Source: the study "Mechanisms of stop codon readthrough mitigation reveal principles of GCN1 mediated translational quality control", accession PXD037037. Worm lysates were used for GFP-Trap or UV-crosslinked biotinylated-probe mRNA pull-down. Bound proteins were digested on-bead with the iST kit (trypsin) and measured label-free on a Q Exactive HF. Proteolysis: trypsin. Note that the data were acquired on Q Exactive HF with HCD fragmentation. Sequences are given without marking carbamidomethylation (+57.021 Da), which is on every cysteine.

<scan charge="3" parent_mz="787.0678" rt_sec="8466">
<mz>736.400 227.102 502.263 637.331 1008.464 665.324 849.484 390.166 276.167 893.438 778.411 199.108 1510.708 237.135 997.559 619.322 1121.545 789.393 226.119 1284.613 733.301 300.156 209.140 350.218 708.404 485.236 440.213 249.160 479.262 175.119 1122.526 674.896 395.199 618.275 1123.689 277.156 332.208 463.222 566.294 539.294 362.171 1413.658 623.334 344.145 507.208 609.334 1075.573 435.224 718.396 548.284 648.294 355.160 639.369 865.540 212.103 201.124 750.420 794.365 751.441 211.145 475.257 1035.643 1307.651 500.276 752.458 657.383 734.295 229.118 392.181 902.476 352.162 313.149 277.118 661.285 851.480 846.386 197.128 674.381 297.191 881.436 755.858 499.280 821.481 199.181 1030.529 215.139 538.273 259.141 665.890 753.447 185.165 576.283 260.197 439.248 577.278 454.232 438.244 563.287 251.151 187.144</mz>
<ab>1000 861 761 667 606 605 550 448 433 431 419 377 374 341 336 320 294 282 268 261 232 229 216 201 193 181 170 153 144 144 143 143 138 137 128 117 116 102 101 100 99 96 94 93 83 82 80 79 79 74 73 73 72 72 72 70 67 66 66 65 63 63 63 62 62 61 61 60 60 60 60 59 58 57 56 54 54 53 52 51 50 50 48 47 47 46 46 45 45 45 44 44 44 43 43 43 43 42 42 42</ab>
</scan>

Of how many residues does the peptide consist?
It contains 20 residues.

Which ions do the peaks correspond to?
| m/z | ion |
|---|---|
| 175.119 | y1 |
| 276.167 | y2 |
| 502.263 | y4 |
| 665.324 | y5 |
| 778.411 | y6 |
| 893.438 | y7 |
| 1008.464 | y8 |
| 1121.545 | y9 |
| 1284.613 | y10 |
| 1413.658 | y11 |
| 1510.708 | y12 |
| 755.858 | y12^2+ |
| 237.135 | b2 |
| 350.218 | b3 |
| 479.262 | b4 |
| 566.294 | b5 |
| 637.331 | b6 |
| 736.400 | b7 |
| 849.484 | b8 |
| 1075.573 | b10 |
| 259.141 | y2-NH3 |
| 485.236 | y4-NH3 |
| 648.294 | y5-NH3 |
| 332.208 | b3-H2O |
| 548.284 | b5-H2O |
| 619.322 | b6-H2O |
| 718.396 | b7-H2O |
| 209.140 | a2 |
| 609.334 | a6 |
| 708.404 | a7 |
| 199.108 | int(PE-CO) |
| 201.124 | int(LD-CO) |
| 211.145 | int(IP) |
| 227.102 | int(PE) |
| 229.118 | int(LD) |
| 249.160 | int(YL-CO) |
| 277.156 | int(YL) |
| 344.145 | int(LDD) |
| 390.166 | int(PEY) |
| 392.181 | int(YLD) |
| 507.208 | int(YLDD) |
| 618.275 | int(PEYLD) |
| 733.301 | int(PEYLDD) |

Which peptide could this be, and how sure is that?
HVIESAVIPEYLDDIYPETR
Assignment confidence: high, 99%
Other candidates: none found

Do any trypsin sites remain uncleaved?
No missed cleavages.

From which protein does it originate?
Glutathione S-transferase omega (C02D5.4, D7SFI3, Caenorhabditis elegans), residues 86 to 105.

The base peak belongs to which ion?
Ion: b7. m/z: 736.400. Corresponds to the first 7 residues (HVIESAV), charge 1+.